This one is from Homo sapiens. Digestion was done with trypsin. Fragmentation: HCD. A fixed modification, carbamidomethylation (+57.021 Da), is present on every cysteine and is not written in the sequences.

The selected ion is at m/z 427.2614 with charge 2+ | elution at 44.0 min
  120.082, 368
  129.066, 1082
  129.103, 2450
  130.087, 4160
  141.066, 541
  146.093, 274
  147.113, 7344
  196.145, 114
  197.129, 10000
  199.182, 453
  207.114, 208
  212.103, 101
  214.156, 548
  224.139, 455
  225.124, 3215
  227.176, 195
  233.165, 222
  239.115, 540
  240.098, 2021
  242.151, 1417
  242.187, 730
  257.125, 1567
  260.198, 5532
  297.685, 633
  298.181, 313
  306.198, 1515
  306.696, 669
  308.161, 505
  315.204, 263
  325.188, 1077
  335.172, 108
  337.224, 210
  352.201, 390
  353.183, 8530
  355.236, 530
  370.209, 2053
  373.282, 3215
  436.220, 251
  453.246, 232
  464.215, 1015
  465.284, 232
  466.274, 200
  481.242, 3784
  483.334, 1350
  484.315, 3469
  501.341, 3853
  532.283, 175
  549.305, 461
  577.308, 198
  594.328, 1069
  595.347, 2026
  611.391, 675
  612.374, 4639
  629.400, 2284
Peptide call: [Gln->pyro-Glu]-QLQQLLK
Estimated confidence: 98%
Formula: C39H68N10O11
Calculated monoisotopic mass: 852.5069 Da
Explained intensity: 83%
Cleavages seen: 5 of 6
Order not fixed by the main ion series: Q1-L2
Assigned peaks: 147.113 -> y1+, 260.198 -> y2+, 373.282 -> y3+, 501.341 -> y4+, 629.400 -> y5+, 315.204 -> y5++, 225.124 -> b2+, 353.183 -> b3+, 481.242 -> b4+, 594.328 -> b5+, 129.103 -> y1-H2O+, 130.087 -> y1-NH3+, 242.187 -> y2-H2O+, 484.315 -> y4-NH3+, 612.374 -> y5-NH3+, 207.114 -> b2-H2O+, 335.172 -> b3-H2O+, 464.215 -> b4-NH3+, 197.129 -> a2+, 325.188 -> a3+, 453.246 -> a4+, 199.182 -> int. LL-CO, 214.156 -> int. LQ-CO, 227.176 -> int. LL, 242.151 -> int. LQ, 257.125 -> int. QQ, 355.236 -> int. QLL, 370.209 -> int. LQQ